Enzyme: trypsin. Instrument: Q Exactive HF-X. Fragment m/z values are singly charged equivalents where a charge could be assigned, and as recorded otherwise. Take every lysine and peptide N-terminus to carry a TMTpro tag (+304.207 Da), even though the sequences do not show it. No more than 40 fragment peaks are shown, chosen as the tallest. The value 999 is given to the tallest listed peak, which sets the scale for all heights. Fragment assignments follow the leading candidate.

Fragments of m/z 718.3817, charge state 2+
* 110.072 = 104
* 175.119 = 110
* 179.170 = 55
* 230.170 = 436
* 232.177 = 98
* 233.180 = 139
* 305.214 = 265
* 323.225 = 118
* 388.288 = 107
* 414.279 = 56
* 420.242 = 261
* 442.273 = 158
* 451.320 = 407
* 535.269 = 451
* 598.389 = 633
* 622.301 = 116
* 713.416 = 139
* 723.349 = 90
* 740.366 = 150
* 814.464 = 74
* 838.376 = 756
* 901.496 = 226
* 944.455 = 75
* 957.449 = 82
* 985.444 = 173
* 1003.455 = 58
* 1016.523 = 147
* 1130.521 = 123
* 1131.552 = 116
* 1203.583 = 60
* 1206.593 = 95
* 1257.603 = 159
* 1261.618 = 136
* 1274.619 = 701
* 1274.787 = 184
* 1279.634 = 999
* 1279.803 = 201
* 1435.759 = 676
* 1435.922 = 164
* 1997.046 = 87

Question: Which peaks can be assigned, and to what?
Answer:
m/z 838.376: b5
m/z 1435.759: parent
m/z 598.389: y2
m/z 535.269: b2
m/z 451.320: y1
m/z 305.214: intact tag
m/z 420.242: b1
m/z 901.496: y5
m/z 985.444: b6
m/z 1016.523: y6
m/z 713.416: y3
m/z 622.301: b3
m/z 723.349: b4
m/z 957.449: a6
m/z 814.464: y4

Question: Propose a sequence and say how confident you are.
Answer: DDSTDFK (99%)